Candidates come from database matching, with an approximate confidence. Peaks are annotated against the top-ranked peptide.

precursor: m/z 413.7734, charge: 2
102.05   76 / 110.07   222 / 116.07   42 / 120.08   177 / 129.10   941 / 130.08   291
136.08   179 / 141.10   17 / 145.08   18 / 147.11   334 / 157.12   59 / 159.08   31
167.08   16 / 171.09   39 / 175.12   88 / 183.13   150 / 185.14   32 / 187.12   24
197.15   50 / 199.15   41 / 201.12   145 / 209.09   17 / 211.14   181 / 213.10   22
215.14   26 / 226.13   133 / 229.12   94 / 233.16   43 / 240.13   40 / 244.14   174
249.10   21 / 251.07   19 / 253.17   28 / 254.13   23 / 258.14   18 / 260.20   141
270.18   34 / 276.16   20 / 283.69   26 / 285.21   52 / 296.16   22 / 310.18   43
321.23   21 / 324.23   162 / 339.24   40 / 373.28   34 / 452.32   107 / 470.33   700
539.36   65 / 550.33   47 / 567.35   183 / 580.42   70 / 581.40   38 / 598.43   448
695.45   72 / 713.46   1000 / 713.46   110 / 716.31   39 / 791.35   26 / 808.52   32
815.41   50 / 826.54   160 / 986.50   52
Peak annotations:
  147.11 y1 +K
  260.20 y2 +L
  373.28 y3 +L
  470.33 y4 +P
  598.43 y5 +K
  713.46 y6 +D
  229.12 b2 +ID
  567.35 b5 +KPL
  129.10 y1-H2O
  452.32 y4-H2O
  581.40 y5-NH3
  695.45 y6-H2O
  550.33 b5-NH3
  201.12 a2
  539.36 a5
  826.54 p
  211.14 internal PL
  324.23 internal PLL
  339.24 internal KPL
Rank 1: IDKPLLK, confident, 99%
Chemical formula: C39H71N9O10
Theoretical neutral mass: 825.5324 Da
Explained intensity: 64%
Residues whose order the peaks leave open: none

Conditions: enzyme=trypsin.